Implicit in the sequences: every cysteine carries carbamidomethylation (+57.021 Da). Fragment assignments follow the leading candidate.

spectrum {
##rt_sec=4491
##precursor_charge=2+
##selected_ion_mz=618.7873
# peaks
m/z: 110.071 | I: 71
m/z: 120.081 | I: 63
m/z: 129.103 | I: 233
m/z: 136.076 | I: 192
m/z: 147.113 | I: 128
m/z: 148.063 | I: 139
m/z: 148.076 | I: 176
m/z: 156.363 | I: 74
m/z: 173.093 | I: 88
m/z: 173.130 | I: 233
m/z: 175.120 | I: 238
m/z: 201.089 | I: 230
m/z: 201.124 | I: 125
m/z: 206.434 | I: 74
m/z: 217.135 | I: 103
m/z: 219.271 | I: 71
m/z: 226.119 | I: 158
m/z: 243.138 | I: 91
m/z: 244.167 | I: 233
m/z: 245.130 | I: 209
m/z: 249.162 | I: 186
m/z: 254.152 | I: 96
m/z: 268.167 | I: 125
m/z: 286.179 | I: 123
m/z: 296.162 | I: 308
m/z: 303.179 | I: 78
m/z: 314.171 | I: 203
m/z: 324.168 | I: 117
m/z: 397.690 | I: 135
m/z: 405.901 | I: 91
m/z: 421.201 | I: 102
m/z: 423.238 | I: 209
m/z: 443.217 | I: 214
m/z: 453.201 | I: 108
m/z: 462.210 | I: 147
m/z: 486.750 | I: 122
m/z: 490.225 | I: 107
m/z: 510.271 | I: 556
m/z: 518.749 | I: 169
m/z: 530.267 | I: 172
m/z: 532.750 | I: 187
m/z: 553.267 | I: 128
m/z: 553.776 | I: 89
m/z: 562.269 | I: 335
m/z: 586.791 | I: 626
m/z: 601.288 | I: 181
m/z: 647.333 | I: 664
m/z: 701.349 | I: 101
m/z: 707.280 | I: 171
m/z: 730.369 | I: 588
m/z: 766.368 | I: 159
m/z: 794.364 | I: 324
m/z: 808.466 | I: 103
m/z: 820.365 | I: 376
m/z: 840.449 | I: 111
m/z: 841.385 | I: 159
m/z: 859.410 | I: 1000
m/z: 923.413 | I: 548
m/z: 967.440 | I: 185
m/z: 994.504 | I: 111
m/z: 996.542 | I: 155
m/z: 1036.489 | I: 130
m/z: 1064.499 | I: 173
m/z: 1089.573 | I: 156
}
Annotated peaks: {"y7-CH4SO": 859.410, "y5": 647.333, "p-CH4SO++": 586.791, "y6-CH4SO": 730.369, "y4": 510.271, "y7": 923.413, "y9++": 562.269, "y6": 794.364, "b3-H2O": 296.162, "y1": 175.120, "b2": 201.089, "b4": 443.217, "y3": 423.238, "b3": 314.171, "y9-CH4SO++": 530.267, "y8++": 518.749, "y7++": 462.210, "y6++": 397.690, "y8": 1036.489, "y9-H2O++": 553.267, "a3": 286.179, "y8-CH4SO++": 486.750, "y5++": 324.168, "y7-H2O++": 453.201, "a2": 173.093, "immonium H": 110.071, "immonium F": 120.081}
Ranking:
- [Acetyl]-ASIEM[Oxidation]HSFTR: 99%
PTMs: acetylation on the N-terminus and oxidation on M5
Monoisotopic mass: 1235.5605 Da
Error: -0.3 ppm
Explained intensity: 58%
Bond coverage: 8 of 9
Protein: Protein NDRG3 (ndrr-1, Q9U283)
Neutral mass: 1235.560 Da

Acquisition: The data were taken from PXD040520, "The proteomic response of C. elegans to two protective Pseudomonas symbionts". The specimen is from Caenorhabditis elegans. Sample conditions: material: whole body; genotype: wild type; treatment: Pseudomonas lurida MYb11; time: 12 h post L4 (young adult); medium: peptone-free medium plates. Peptides were generated by digestion with trypsin. How were the spectra acquired? On Orbitrap Fusion Lumos, using HCD.